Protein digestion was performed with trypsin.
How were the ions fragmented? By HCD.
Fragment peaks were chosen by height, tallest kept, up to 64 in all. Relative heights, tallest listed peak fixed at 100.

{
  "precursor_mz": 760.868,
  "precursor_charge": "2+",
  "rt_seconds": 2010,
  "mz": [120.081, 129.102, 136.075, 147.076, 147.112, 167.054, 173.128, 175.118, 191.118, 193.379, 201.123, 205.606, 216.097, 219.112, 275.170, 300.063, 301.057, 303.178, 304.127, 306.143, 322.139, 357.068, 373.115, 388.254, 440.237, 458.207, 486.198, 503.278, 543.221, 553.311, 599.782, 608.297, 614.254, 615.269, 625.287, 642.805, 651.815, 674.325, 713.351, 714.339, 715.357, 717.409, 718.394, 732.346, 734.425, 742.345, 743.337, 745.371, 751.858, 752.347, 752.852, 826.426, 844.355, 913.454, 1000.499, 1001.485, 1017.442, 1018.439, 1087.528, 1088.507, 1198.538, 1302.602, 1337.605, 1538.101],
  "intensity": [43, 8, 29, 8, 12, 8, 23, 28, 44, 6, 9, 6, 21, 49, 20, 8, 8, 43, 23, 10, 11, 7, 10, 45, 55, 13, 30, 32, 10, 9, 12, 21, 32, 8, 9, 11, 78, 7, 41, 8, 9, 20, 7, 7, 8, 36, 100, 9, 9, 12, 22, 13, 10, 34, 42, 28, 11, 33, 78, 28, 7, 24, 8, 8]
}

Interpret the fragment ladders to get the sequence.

Given a precursor m/z of 760.868 and a charge of 2+, the neutral mass equals 1519.721 Da.

Reading the y ions from the C-terminus, with water plus a proton (19.018) as the start:
y1 175.118: +156.100 = R
y2 303.178: +128.060 = Q
y3 440.237: +137.059 = H
y4 553.311: +113.074 = L/I
y5 713.351: +160.040 = C(+57.02)
y6 826.426: +113.075 = L/I
y7 913.454: +87.028 = S
y8 1000.499: +87.045 = S
y9 1087.528: +87.029 = S
y11 1302.602: +215.074 = possibly N + T, or Q + S
MH+ minus the last y ion: 218.13 = an open gap

Reading from the N-terminal end, the b series starts at a proton (1.007):
b2 219.112: +218.105 = possibly A + F
b3 306.143: +87.031 = S

From b 306.143, y 1087.528 and the neutral mass: 128.07 = Q

So far the sequence reads <218.105>SQSSSLC[Carbamidomethyl]LHQR, with masses in place of the unread parts. Any L could be I.

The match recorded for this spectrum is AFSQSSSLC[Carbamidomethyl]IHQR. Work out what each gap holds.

AF weighs 218.106, for the gap of 218.105.
Peptide mass: 1519.720 Da (calculated).

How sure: 99%
Peak labels:
immonium F: 120.08
internal-SL-CO: 173.13
y1: 175.12
a2: 191.12
internal-SL: 201.12
internal-SQ: 216.10
b2: 219.11
y2: 303.18
b3: 306.14
y3: 440.24
y4: 553.31
y10-NH3++: 599.78
y10++: 608.30
y11-H2O++: 642.81
y11++: 651.82
y5: 713.35
prec-H2O++: 751.86
prec-NH3++: 752.35
y6: 826.43
y7: 913.45
y8: 1000.50
y9: 1087.53
y11: 1302.60